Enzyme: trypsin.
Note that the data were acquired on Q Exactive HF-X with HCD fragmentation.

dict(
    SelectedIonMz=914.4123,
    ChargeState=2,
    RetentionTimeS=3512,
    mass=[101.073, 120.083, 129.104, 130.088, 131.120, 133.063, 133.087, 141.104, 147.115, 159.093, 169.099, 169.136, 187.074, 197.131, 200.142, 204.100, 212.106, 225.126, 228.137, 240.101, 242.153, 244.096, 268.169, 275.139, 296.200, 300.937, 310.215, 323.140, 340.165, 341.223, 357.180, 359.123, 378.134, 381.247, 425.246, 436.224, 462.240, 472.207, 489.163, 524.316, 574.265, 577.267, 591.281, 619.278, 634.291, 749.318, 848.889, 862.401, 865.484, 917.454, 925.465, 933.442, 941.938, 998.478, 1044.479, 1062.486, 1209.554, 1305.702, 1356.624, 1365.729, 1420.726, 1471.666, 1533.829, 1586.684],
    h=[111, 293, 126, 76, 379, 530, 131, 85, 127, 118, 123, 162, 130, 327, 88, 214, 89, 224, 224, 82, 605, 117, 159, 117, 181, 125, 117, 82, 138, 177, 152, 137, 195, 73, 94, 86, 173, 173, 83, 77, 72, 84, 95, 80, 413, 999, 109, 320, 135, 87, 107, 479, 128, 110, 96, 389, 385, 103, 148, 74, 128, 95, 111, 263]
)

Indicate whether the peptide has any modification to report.
Reportable modification: yes; deamidation on N10.

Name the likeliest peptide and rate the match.
LQDDFFEAIN[Deamidated]GDWEK, probability 0.90

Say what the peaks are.
101.07 → imm Q
120.08 → imm F
129.10 → y1-H2O
130.09 → y1-NH3
147.12 → y1
159.09 → imm W
225.13 → b2-NH3
242.15 → b2
244.10 → QD internal
357.18 → b3
359.12 → QDD internal
378.13 → DDF internal
462.24 → y3
472.21 → b4
577.27 → y4
591.28 → a5
619.28 → b5
634.29 → y5
749.32 → y6
862.40 → y7
933.44 → y8
1044.48 → y9-H2O
1062.49 → y9
1209.55 → y10
1356.62 → y11
1471.67 → y12
1586.68 → y13

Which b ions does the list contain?
b2, b3, b4 and b5.

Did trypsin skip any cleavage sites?
Count: 0.